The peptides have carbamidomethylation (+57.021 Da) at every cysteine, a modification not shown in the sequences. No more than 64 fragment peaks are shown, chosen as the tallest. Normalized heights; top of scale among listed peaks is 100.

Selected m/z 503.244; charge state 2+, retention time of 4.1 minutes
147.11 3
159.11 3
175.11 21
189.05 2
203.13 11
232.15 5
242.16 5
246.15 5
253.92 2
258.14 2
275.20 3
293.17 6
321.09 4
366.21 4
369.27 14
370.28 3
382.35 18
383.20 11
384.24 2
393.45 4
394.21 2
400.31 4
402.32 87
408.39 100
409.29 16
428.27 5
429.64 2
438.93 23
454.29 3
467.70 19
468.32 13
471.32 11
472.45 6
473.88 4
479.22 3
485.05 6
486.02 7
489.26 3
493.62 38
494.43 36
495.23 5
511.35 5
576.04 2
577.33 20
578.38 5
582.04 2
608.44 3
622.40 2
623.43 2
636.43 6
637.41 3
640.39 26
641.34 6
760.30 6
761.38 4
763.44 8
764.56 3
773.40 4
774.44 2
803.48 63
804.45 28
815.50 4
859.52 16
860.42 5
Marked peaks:
147.11  y1
246.15  y2
511.35  y4
640.39  y5
803.48  y6
402.32  y6++
467.70  y7++
203.13  b2
760.30  b6
859.52  b7
622.40  y5-H2O
175.11  a2
641.34  y5 isotope
761.38  b6 isotope
804.45  y6 isotope
860.42  b7 isotope
Match: AMYEQHVK [firm, 99%]
Molecular formula: C44H68N12O13S
Calculated mass: 1004.4750 Da
Matched intensity: 41%
Backbone bonds with an ion: 6 of 7

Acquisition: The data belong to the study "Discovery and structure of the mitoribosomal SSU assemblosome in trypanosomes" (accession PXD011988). Organism: Trypanosoma brucei brucei TREU927. Sample details: strain: TREU927; material: affinity-purified mitoribosomal small subunit assembly intermediate. The proteins underwent trypsin digestion. Tandem mass spectra were obtained on LTQ Orbitrap Elite. Expect fragment mass errors of up to 0.5 m/z.